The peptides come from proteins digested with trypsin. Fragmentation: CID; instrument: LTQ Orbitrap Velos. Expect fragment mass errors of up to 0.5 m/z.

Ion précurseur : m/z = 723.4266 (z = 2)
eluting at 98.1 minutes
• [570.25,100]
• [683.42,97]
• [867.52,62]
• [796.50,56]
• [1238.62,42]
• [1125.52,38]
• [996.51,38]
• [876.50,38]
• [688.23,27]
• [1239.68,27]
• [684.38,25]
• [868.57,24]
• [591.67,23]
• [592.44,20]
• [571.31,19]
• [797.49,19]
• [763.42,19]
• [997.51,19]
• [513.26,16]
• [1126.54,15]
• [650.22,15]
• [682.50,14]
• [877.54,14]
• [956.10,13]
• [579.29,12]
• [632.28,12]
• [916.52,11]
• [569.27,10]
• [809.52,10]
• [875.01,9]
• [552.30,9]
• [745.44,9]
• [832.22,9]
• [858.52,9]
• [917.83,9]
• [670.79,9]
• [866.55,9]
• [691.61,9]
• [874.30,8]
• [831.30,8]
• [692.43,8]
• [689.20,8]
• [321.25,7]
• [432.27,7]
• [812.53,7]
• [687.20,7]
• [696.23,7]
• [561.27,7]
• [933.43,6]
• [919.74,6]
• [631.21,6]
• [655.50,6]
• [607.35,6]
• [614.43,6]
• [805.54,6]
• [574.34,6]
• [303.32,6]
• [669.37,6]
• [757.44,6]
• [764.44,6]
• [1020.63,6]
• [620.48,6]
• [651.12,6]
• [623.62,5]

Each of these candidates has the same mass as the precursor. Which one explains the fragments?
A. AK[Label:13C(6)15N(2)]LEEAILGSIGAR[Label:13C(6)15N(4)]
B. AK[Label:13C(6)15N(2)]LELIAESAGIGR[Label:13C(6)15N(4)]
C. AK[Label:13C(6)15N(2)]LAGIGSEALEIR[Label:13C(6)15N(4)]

A fits best. How many b and y ions does each candidate match? 17 for A, 8 for B and 7 for C.

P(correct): 0.99
Fragment ions: y5+ = 513.26; y6+ +G = 570.25; y7+ +L = 683.42; y8+ +I = 796.50; y9+ +A = 867.52; y10+ +E = 996.51; y11+ +E = 1125.52; y12+ +L = 1238.62; b3+ +AK[Label:13C(6)15N(2)]L = 321.25; b5+ +EE = 579.29; b6+ +A = 650.22; b7+ +I = 763.42; b8+ +L = 876.50; b9+ +G = 933.43; b10+ +S = 1020.63; y6-H2O+ = 552.30; b3-H2O+ = 303.32; b4-H2O+ = 432.27; b5-H2O+ = 561.27; b6-H2O+ = 632.28; b7-H2O+ = 745.44; b8-H2O+ = 858.52; b9-NH3+ = 916.52; y6+ 13C = 571.31; b6+ 13C = 651.12; y7+ 13C = 684.38; b7+ 13C = 764.44; y8+ 13C = 797.49; y9+ 13C = 868.57; b8+ 13C = 877.54; y10+ 13C = 997.51; y11+ 13C = 1126.54; y12+ 13C = 1239.68